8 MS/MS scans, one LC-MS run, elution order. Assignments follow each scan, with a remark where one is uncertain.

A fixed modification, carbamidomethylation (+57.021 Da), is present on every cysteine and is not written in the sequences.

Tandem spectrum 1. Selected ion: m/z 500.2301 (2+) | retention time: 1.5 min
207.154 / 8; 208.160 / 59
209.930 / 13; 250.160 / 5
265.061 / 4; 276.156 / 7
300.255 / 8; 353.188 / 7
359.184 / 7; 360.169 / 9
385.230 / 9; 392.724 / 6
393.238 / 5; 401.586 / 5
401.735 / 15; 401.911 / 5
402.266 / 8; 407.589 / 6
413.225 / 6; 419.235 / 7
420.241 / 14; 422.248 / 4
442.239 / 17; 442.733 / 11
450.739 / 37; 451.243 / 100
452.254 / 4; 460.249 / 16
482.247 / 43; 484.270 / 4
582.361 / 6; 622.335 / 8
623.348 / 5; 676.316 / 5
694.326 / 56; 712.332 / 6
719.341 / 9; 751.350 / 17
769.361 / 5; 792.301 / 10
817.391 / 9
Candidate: R[Label:13C(6)]SYS[Phospho]PDGK[Label:2H(4)]
Reliability: 0.99
Interpreted peaks: p-H3PO4^2+ 451.243 | y2 208.160 | b6-H3PO4 694.326 | b4-H3PO4 482.247 | b7-H3PO4 751.350 | y4 420.241 | b6 792.301 | a3 385.230 | b3 413.225 | b2 250.160 | int(S[Phospho]P) 265.061

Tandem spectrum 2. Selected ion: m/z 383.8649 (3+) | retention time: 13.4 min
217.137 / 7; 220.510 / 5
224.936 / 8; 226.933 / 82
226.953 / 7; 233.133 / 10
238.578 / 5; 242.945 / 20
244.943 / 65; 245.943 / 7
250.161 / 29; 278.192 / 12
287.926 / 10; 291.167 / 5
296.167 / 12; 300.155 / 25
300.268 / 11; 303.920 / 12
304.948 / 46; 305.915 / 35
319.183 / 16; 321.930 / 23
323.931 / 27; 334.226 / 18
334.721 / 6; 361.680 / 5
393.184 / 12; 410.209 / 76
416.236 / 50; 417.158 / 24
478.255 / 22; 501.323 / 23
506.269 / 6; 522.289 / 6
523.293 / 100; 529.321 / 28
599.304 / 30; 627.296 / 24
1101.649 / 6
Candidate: SR[Label:13C(6)]S[Phospho]PLLNDR[Label:13C(6)]
Reliability: 0.99
Interpreted peaks: y4 523.293 | y3 410.209 | b4-H3PO4 416.236 | a5 599.304 | b2 250.161 | b5-H3PO4 529.321 | b3 417.158 | b5 627.296 | b3-H3PO4 319.183 | y3-NH3 393.184 | y2 296.167 | b2-NH3 233.133 | y4-NH3 506.269

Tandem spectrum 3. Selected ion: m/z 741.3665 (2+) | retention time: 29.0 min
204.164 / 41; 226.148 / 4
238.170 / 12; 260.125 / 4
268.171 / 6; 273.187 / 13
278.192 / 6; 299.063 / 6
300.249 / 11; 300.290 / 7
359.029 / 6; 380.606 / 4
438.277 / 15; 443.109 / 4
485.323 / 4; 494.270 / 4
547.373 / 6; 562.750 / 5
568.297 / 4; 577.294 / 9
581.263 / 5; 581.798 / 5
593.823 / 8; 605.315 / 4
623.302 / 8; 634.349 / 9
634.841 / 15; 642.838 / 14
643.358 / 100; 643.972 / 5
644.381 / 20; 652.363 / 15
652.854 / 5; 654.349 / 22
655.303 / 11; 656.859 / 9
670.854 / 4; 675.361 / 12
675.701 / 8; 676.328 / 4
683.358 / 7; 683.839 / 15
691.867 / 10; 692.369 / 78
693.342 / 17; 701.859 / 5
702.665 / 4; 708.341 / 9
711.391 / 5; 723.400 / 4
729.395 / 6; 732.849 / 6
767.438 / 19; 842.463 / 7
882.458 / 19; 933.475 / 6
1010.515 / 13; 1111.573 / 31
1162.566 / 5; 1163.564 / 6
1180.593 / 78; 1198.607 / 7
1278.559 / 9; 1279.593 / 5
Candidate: AK[Label:2H(4)]S[Phospho]TQDLSEGISR[Label:13C(6)]
Reliability: 0.95
Interpreted peaks: y11-H3PO4 1180.593 | p-H3PO4^2+ 692.369 | b2 204.164 | y10 1111.573 | y6 654.349 | y8 882.458 | y7 767.438 | y4 438.277 | y9 1010.515 | b3-H3PO4 273.187 | y11 1278.559 | y12-H3PO4^2+ 656.859 | y2 268.171 | p-NH3^2+ 732.849

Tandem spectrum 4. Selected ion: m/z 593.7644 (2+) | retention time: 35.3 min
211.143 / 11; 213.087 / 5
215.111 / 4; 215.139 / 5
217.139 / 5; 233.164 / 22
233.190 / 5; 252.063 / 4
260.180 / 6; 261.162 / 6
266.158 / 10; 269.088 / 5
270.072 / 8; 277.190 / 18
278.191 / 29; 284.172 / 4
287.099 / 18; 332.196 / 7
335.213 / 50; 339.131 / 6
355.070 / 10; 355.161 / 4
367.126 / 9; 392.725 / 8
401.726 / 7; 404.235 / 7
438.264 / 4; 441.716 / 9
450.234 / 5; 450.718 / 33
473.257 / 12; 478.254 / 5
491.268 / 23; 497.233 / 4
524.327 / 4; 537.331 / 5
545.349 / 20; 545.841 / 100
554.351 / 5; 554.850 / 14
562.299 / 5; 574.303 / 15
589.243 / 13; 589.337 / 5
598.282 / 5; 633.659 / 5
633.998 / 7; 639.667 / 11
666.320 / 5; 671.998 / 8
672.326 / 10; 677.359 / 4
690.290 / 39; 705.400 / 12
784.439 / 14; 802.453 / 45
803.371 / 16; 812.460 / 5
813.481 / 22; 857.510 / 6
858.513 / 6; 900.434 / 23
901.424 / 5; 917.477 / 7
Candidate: GNDPLTSS[Phospho]PGR[Label:13C(6)]
Reliability: 0.95
Interpreted peaks: y3 335.213 | y8-H3PO4 802.453 | y6 690.290 | y8^2+ 450.718 | y8 900.434 | y5-H3PO4 491.268 | b3 287.099 | y7 803.371 | y5 589.243 | y7-H3PO4 705.400 | int(PL) 211.143 | y8-H2O^2+ 441.716 | b4-NH3 367.126 | b3-NH3 270.072 | y4-H3PO4 404.235 | y8-H3PO4^2+ 401.726 | y9-H3PO4 917.477 | int(DP) 213.087 | b6 598.282 | int(LT) 215.139 | b3-H2O 269.088 | b5 497.233

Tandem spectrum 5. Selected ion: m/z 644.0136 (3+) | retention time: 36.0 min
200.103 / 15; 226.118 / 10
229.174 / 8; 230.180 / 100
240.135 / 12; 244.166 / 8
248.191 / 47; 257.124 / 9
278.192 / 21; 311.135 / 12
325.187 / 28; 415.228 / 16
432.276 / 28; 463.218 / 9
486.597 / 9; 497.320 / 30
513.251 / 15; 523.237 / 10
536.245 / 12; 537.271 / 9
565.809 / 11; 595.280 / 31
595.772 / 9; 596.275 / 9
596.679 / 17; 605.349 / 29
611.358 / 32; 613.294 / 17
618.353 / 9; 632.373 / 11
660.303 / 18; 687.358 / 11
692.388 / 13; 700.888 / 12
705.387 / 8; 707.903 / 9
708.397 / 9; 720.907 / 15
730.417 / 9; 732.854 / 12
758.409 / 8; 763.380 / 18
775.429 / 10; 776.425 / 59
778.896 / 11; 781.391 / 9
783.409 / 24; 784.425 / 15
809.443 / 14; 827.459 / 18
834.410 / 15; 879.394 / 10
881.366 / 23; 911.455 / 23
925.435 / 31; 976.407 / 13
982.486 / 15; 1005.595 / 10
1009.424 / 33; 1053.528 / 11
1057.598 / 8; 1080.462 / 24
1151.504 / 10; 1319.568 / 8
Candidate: SGPK[Label:2H(4)]PFSAPK[Label:2H(4)]PQTS[Phospho]PSPK[Label:2H(4)]
Reliability: 0.75
Other candidates: SGPK[Label:2H(4)]PFSAPK[Label:2H(4)]PQT[Phospho]SPSPK[Label:2H(4)] [0.10]
The site of the modification is ambiguous.
Interpreted peaks (top candidate): y2-H2O 230.180 | b8 776.425 | y2 248.191 | p-H3PO4^3+ 611.358 | y8 925.435 | y4 432.276 | y8-H3PO4 827.459 | b14-H3PO4^2+ 700.888 | int(PK[Label:2H(4)]PFSA) 632.373 | y14^2+ 778.896 | b10 1005.595 | y8^2+ 463.218 | b6 618.353 | b7 705.387 | b8-H2O 758.409

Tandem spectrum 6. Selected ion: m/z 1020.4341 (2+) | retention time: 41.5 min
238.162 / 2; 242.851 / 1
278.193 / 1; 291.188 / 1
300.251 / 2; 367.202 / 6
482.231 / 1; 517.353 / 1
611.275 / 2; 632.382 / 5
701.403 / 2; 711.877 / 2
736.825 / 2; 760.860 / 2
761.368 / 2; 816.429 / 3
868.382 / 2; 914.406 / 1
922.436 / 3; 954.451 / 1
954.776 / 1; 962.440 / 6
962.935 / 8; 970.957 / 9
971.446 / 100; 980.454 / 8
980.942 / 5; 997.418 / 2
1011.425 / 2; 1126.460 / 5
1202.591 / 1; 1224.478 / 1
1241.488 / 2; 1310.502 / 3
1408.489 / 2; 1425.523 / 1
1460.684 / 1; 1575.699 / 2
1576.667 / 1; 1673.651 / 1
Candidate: R[Label:13C(6)]QLLDS[Phospho]DEEQEEDEGR[Label:13C(6)]
Reliability: 0.99
Interpreted peaks: p-H3PO4^2+ 971.446 | y3 367.202 | b5 632.382 | y9 1126.460 | y11-H3PO4 1310.502 | b7-H3PO4 816.429 | b13-H3PO4 1575.699 | y11 1408.489 | p-H2O^2+ 1011.425 | y8 997.418 | y2 238.162 | b6-H3PO4 701.403 | y10 1241.488 | y5 611.275 | y7 868.382 | b13 1673.651 | y4 482.231 | y12-H3PO4 1425.523 | b7 914.406 | b2 291.188 | b4 517.353

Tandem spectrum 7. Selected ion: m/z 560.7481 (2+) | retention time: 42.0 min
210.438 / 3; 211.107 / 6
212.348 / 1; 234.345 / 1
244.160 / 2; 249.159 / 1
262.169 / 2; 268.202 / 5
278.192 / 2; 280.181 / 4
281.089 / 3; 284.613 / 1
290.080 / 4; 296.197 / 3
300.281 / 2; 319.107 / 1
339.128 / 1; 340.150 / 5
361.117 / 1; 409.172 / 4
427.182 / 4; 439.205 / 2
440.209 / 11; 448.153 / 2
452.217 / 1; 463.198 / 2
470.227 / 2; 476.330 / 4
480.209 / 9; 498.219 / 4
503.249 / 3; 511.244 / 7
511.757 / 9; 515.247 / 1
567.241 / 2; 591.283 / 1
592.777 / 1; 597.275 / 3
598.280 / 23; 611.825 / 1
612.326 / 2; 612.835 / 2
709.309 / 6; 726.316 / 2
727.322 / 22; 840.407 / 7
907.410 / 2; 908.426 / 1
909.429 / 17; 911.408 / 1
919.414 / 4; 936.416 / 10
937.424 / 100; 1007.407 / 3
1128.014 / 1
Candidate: IS[Phospho]IESACEK[Label:2H(4)]
Reliability: 0.99
Interpreted peaks: y5 598.280 | y6 727.322 | y8-H3PO4 909.429 | y3 440.209 | p-H3PO4^2+ 511.757 | y7 840.407 | y4 511.244 | y6-H2O 709.309 | y2 280.181 | b2 281.089 | y8 1007.407 | b3-H3PO4 296.197 | y2-H2O 262.169 | int(ESAC) 448.153 | int(SAC) 319.107 | int(ACE) 361.117

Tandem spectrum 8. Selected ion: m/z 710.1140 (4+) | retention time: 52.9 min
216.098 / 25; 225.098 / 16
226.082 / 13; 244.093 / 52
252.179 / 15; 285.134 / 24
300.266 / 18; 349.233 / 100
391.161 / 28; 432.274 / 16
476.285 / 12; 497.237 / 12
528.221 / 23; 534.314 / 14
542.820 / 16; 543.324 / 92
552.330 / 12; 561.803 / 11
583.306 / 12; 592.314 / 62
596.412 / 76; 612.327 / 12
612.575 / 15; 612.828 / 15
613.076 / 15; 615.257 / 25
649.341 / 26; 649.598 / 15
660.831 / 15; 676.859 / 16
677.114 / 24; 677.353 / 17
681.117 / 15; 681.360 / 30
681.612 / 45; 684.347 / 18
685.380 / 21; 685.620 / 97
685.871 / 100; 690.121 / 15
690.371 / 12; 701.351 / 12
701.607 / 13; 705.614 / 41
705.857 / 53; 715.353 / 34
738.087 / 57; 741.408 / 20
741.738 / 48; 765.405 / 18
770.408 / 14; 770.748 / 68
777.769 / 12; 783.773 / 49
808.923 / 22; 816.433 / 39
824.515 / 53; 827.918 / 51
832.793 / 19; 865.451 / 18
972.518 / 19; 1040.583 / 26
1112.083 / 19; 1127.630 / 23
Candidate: NEFHSPIGLTR[Label:13C(6)]PSPDER[Label:13C(6)]ES[Phospho]PSVK[Label:2H(4)]R[Label:13C(6)]
Reliability: 0.90
Interpreted peaks: p-H3PO4^4+ isotope 685.871 | p-H3PO4^4+ 685.620 | y9-H3PO4^2+ 543.324 | y5 596.412 | y20^3+ 770.748 | y9^2+ 592.314 | p-NH3^4+ 705.857 | b2 244.093 | b15^2+ 827.918 | y19^3+ 741.738 | p-H2O^4+ 705.614 | y21^3+ 816.433 | b3 391.161 | b17^3+ 649.341 | a2 216.098 | b5 615.257 | int(FH) 285.134 | b4 528.221 | y13-H3PO4^2+ 741.408 | y22^3+ 865.451 | int(HS) 225.098 | y21^4+ isotope 612.828 | y21^4+ 2nd isotope 613.076 | y21^4+ 612.575 | b14^2+ 770.408 | b2-H2O 226.082 | y9-H2O^2+ 583.306

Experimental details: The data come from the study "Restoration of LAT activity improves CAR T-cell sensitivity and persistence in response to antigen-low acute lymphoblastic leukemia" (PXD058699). The origin of the sample is Homo sapiens. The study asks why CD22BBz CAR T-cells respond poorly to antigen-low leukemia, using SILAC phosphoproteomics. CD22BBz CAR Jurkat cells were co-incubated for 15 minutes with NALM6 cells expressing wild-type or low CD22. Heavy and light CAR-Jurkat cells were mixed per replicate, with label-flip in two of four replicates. The sample: strain: Jurkat (CD22BBz CAR clone) co-incubated with NALM6; material: cells; time: 15 min co-incubation; extract: phosphopeptides (TiO2 and Fe-NTA enrichment); fraction: high pH fraction 5. Protease used: trypsin. Data were collected with HCD fragmentation on Q Exactive HF-X.